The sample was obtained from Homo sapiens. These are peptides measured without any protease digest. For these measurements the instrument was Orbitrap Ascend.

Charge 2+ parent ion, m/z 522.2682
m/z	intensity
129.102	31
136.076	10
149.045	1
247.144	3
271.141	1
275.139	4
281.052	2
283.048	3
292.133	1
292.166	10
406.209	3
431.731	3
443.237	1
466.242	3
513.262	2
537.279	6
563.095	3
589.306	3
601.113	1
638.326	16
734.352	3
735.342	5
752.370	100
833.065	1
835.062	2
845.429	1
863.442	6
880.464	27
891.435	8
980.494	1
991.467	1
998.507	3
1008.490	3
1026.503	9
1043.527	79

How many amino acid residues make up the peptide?
Peptide length = 8 residues.

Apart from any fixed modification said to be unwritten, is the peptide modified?
No, none to report.

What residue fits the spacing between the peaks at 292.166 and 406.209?
Difference 114.043, in line with asparagine (N) (residue mass 114.043).

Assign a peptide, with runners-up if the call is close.
YKNTARQY, probability 99%

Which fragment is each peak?
136.076 immonium Y | 275.139 b2-NH3 | 292.166 b2 | 406.209 b3 | 431.731 b7++ | 443.237 internal-NTAR | 466.242 y3 | 513.262 p-H2O++ | 537.279 y4 | 638.326 y5 | 734.352 y6-H2O | 735.342 y6-NH3 | 752.370 y6 | 845.429 b7-NH3 | 863.442 y7-NH3 | 880.464 y7 | 1043.527 p